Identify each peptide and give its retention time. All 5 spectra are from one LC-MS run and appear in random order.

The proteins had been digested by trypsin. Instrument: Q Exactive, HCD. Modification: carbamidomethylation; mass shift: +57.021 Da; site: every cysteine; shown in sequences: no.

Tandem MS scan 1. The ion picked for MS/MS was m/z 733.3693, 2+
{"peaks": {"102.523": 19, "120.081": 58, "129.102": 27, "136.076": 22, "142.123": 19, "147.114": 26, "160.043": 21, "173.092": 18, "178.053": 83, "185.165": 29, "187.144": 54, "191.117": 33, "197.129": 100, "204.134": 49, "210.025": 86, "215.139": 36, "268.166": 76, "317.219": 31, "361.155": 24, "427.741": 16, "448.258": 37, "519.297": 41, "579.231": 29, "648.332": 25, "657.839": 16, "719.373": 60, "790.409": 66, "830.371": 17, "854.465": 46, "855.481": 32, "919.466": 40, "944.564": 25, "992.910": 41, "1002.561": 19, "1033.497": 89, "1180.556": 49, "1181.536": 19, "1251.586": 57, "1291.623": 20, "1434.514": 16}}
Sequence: ITAFNEAAEAMLGK, very high, 99%
Interpreted peaks:
F immonium	120.081
y1-H2O	129.102
y1	147.114
int(TA)	173.092
a2	187.144
b2-H2O	197.129
y2	204.134
b2	215.139
b3-H2O	268.166
y3	317.219
y4	448.258
y5	519.297
y6	648.332
y7	719.373
y8	790.409
y9	919.466
y10	1033.497
y11	1180.556
y12	1251.586
Eluted at 53.8 min

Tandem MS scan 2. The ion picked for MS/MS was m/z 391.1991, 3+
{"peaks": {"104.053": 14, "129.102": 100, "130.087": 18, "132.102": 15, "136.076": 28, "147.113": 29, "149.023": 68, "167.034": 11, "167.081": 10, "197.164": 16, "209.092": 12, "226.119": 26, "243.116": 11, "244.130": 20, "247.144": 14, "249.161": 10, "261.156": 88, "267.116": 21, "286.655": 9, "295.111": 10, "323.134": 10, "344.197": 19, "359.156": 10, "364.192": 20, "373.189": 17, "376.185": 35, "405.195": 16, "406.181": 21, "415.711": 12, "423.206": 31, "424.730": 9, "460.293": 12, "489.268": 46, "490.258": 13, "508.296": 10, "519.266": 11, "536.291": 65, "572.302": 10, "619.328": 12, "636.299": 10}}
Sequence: KMYLM[+15.9949]LDNK, very high, 99%
Interpreted peaks:
M immonium	104.053
y1-H2O	129.102
y1-NH3	130.087
Y immonium	136.076
y1	147.113
b2-NH3	243.116
y2-NH3	244.130
y2	261.156
int(MY-CO)	267.116
int(MY)	295.111
y3-NH3	359.156
y3	376.185
b3-H2O	405.195
b3-NH3	406.181
b3	423.206
y4	489.268
a4	508.296
b4-NH3	519.266
b4	536.291
y5-CH4SO	572.302
b5-CH4SO	619.328
y5	636.299
Eluted at 35.7 min

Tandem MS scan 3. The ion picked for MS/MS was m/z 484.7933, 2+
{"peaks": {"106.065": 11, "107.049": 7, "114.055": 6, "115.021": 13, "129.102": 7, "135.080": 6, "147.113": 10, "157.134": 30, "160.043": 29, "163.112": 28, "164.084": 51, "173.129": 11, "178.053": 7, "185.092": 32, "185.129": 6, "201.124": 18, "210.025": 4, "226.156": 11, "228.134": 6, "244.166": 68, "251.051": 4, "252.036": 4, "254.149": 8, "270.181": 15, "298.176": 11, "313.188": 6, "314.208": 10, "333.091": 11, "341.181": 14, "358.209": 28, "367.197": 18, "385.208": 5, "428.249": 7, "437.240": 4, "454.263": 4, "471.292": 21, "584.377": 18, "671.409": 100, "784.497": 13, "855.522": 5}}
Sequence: [+42.0106]-AAISLLNPK, very high, 99%
Interpreted peaks:
b1	114.055
y1-H2O	129.102
y1	147.113
int(AI-CO)	157.134
int(IS-CO)	173.129
b2	185.092
int(AI)	185.129
int(IS)	201.124
y2-H2O	226.156
int(LN)	228.134
y2	244.166
a3	270.181
b3	298.176
int(ISL)	314.208
y3-NH3	341.181
y3	358.209
b4-H2O	367.197
b4	385.208
int(SLLN)	428.249
y4-NH3	454.263
y4	471.292
y5	584.377
y6	671.409
y7	784.497
y8	855.522
Eluted at 58.8 min

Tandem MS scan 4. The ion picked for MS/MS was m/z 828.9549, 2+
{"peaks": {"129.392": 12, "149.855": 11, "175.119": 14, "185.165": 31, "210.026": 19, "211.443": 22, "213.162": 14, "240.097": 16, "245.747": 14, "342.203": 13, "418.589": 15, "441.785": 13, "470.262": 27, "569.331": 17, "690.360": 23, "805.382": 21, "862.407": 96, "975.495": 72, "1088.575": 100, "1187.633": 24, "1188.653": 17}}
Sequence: VIEQVLIGDECLIR, very high, 99%
Interpreted peaks:
y1	175.119
a2	185.165
b2	213.162
b3	342.203
b4	470.262
b5	569.331
y5	690.360
y6	805.382
y7	862.407
y8	975.495
y9	1088.575
y10	1187.633
Eluted at 54.4 min

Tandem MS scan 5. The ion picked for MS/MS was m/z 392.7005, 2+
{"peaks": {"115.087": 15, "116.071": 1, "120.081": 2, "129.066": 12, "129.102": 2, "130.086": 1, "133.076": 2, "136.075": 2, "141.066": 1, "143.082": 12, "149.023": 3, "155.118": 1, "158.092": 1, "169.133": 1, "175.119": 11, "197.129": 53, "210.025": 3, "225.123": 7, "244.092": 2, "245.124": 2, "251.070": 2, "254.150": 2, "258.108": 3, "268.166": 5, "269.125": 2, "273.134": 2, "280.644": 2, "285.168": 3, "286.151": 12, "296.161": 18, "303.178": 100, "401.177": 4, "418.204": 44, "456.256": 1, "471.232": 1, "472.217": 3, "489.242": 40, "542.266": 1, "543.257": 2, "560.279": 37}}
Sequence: [-17.0265]-QIAADQR, very high, 99%
Interpreted peaks:
int(AA-CO)	115.087
int(AA)	143.082
y1-NH3	158.092
y1	175.119
a2	197.129
b2	225.123
int(DQ)	244.092
y4^2	245.124
int(AAD)	258.108
a3	268.166
y5^2	280.644
y2-H2O	285.168
y2-NH3	286.151
b3	296.161
y2	303.178
y3-NH3	401.177
y3	418.204
y4-H2O	471.232
y4-NH3	472.217
y4	489.242
y5-H2O	542.266
y5-NH3	543.257
y5	560.279
Eluted at 33.3 min